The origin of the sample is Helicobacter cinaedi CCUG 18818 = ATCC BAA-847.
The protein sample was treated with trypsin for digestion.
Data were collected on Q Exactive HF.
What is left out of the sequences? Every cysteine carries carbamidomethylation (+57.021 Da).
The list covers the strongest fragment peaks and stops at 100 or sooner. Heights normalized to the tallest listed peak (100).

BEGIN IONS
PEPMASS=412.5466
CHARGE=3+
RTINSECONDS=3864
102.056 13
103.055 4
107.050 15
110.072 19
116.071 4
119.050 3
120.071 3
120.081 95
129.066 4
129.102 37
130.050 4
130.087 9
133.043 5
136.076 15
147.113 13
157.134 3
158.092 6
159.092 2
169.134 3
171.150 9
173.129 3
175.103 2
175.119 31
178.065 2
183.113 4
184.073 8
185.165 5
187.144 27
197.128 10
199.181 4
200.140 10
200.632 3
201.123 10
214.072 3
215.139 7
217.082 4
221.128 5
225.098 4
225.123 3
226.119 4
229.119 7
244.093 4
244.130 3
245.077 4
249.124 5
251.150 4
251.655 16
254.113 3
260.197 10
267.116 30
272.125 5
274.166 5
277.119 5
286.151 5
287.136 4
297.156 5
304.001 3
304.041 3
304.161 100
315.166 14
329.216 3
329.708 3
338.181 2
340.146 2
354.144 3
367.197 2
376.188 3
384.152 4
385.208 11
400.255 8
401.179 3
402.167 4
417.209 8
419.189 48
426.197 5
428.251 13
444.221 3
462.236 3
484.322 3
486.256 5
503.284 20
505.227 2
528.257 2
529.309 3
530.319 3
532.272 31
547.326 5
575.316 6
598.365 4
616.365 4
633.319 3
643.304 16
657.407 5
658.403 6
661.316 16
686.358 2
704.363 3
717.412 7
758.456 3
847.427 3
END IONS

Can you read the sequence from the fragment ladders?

Precursor (3+) at m/z 412.5466: neutral mass 1234.618 Da.

y ions: C-terminus first, starting mass water plus a proton (19.018):
y1 175.119: +156.101 = R
y2 304.161: +129.042 = E
y3 419.189: +115.028 = D
y4 532.272: +113.083 = L/I
y5 661.316: +129.044 = E
Spacing between the final y ion and MH+: 574.31 = an unread stretch

Beginning at a proton (1.007), read the b ions from the N-terminus:
b2 200.140: +199.133 = a gap (could be A + K, in either order)
b3 315.166: +115.026 = D
b4 428.251: +113.085 = L/I
b5 575.316: +147.065 = F
b6 704.363: +129.047 = E

What the steps support is [199.133 Da]DLFELDER; they leave the rest open. I and L are not distinguished.

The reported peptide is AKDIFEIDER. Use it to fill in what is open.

AK weighs 199.132, for the gap of 199.133.
Total: 1234.619 Da calculated, 1234.618 Da from the precursor.

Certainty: 99%
What each peak is:
- 175.12: y1 +R
- 304.16: y2 +E
- 419.19: y3 +D
- 532.27: y4 +I
- 661.32: y5 +E
- 200.14: b2 +AK
- 315.17: b3 +D
- 428.25: b4 +I
- 575.32: b5 +F
- 704.36: b6 +E
- 158.09: y1-NH3
- 286.15: y2-H2O
- 287.14: y2-NH3
- 401.18: y3-H2O
- 402.17: y3-NH3
- 643.30: y5-H2O
- 183.11: b2-NH3
- 297.16: b3-H2O
- 686.36: b6-H2O
- 400.26: a4
- 547.33: a5
- 201.12: DI-CO internal
- 217.08: DE-CO internal
- 229.12: DI internal
- 244.13: KD internal
- 245.08: DE internal
- 249.12: FE-CO internal
- 277.12: FE internal
- 376.19: DIF internal
- 503.28: IFEI internal
- 505.23: DIFE internal
- 102.06: imm(E)
- 120.08: imm(F)